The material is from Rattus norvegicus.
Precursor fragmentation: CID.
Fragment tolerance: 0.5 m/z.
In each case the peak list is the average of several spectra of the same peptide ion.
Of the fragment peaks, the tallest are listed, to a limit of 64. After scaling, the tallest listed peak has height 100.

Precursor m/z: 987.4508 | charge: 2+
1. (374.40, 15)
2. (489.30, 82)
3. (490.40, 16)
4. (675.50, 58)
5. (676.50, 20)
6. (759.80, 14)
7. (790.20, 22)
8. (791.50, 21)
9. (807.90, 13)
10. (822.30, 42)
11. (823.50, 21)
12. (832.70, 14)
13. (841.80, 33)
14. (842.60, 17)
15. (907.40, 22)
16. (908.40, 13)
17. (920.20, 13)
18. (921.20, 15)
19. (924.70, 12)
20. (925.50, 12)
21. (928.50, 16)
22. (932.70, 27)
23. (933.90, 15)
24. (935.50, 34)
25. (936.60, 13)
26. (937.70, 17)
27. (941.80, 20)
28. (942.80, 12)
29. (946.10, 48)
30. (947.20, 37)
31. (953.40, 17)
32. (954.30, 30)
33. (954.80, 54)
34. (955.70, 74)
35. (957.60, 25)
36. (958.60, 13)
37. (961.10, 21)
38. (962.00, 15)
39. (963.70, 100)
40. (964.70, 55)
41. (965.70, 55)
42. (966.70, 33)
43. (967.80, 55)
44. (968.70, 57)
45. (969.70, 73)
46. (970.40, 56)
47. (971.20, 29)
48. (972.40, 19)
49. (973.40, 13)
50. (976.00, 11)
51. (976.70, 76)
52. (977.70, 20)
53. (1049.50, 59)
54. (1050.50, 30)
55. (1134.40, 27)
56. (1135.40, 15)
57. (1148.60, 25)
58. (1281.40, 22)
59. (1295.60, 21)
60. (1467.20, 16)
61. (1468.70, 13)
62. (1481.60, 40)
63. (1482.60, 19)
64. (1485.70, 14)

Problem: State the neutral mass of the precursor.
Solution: Evaluating 2 × (m/z − 1.00728) gives 1972.887 Da.

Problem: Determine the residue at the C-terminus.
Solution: R, that is, arginine.

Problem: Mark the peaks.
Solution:
  374.40 y3
  489.30 y4
  490.40 y4 isotope
  675.50 y6
  676.50 y6 isotope
  822.30 y7
  841.80 y15^2
  907.40 b8-H2O
  908.40 b8-H2O isotope
  925.50 b8
  935.50 y8
  936.60 y8 isotope
  1049.50 y9
  1050.50 y9 isotope
  1134.40 b10-H2O
  1135.40 b10-H2O isotope
  1148.60 y10
  1295.60 y11
  1468.70 b13-NH3
  1481.60 y13
  1482.60 y13 isotope
  1485.70 b13

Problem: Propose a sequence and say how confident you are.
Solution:
1) EYTVGEM[+15.9949]VNLM[+15.9949]SVDAQR: 99%